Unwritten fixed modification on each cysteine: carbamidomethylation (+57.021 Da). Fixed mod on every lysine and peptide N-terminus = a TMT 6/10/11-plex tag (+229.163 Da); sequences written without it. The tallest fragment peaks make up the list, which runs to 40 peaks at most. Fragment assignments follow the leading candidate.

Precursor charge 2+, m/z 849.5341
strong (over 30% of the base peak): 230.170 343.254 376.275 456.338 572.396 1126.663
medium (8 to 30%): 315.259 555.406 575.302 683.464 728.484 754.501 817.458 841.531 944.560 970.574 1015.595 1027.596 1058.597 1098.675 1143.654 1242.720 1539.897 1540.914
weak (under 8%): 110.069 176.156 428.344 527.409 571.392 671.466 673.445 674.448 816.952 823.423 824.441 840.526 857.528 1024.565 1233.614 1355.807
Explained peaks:
376.275	y(1)
572.396	y(3)
671.466	y(4)
728.484	y(5)
857.528	y(6)
944.560	y(7)
1015.595	y(8)
1143.654	y(9)
1242.720	y(10)
1355.807	y(11)
343.254	b(1)
456.338	b(2)
555.406	b(3)
683.464	b(4)
754.501	b(5)
841.531	b(6)
970.574	b(7)
1027.596	b(8)
1126.663	b(9)
315.259	a(1)
428.344	a(2)
527.409	a(3)
1098.675	a(9)
840.526	precursor-H2O++
230.170	intact tag
Proposed sequence: LIVQASEGVPVK (prob. 99%)
Modified residues: only the fixed ones; Molecular formula: C72[13C]8H138N16[15N]2O21; Calculated mass: 1697.0493 Da; Precursor error: +2.6 ppm; Source protein: phosphatidylinositol-3,4,5-trisphosphate 5-phosphatase (INPP5D, A0A8V0ZTL7); Species: Gallus gallus; Measured neutral mass: 1697.054 Da

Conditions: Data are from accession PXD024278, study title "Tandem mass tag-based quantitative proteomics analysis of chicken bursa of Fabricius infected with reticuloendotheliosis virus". The sample analysed here came from Gallus gallus. Recorded for this sample: strain: specific-pathogen-free chicken; material: bursa of Fabricius; fraction: 8. Enzyme: trypsin. The instrument was Q Exactive Plus, and the fragmentation method was HCD.